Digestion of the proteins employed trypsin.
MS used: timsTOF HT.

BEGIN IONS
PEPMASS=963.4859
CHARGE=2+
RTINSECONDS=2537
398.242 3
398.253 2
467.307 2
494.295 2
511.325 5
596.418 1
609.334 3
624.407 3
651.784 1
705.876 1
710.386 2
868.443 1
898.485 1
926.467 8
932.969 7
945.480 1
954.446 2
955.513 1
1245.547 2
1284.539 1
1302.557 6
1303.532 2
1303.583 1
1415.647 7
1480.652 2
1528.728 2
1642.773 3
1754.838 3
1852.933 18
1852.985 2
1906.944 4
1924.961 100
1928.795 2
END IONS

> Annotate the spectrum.
609.334  y5
710.386  y6 +T
1245.547  y11
1302.557  y12 +G
651.784  y12 2+
1415.647  y13 +I
1528.728  y14 +I
1642.773  y15 +N
398.242  b4
511.325  b5 +I
624.407  b6 +I
898.485  b9 +GGC(+57.02)
1284.539  y12-H2O
926.467  y17-NH3 2+
494.295  b5-NH3
596.418  a6

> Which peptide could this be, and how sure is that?
1) GLINIIGGC(+57.02)C(+57.02)GTTPDHIK (prob. 99%)

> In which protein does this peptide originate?
Methionine synthase (D1632_04270, A0A3M7LGD3), residues 301 to 318; number of other genes with the same peptide: 1.

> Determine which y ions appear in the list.
y5, y6, y11, y12, y13, y14 and y15.

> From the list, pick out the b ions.
b4, b5, b6 and b9.